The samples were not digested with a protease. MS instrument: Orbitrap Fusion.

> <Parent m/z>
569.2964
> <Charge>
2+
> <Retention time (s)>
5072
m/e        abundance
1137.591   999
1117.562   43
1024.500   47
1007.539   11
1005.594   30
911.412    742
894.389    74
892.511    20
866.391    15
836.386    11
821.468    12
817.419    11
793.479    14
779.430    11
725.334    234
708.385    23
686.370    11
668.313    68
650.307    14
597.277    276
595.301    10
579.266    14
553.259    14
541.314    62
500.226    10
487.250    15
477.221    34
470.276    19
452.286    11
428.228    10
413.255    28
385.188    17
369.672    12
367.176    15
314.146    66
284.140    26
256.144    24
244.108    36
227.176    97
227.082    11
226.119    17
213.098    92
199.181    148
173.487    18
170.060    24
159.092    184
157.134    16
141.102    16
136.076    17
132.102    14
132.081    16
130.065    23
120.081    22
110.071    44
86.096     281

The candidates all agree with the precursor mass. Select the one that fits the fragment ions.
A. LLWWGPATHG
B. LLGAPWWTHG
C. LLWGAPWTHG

The answer is C, LLWGAPWTHG. Matched b and y ions stand at 8 for A, 7 for B and 12 for C.

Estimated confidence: firm
Peaks accounted for:
m/z 213.098: y2
m/z 314.146: y3
m/z 500.226: y4
m/z 597.277: y5
m/z 668.313: y6
m/z 725.334: y7
m/z 911.412: y8
m/z 1024.500: y9
m/z 227.176: b2
m/z 413.255: b3
m/z 470.276: b4
m/z 541.314: b5
m/z 579.266: y5-H2O
m/z 650.307: y6-H2O
m/z 199.181: a2
m/z 1137.591: p
m/z 226.119: int(GAP)
m/z 244.108: int(WG)
m/z 256.144: int(PW-CO)
m/z 284.140: int(PW)
m/z 367.176: int(PWT-H2O)
m/z 385.188: int(PWT)
m/z 428.228: int(LWGA)
m/z 86.096: imm L/I
m/z 110.071: imm H
m/z 159.092: imm W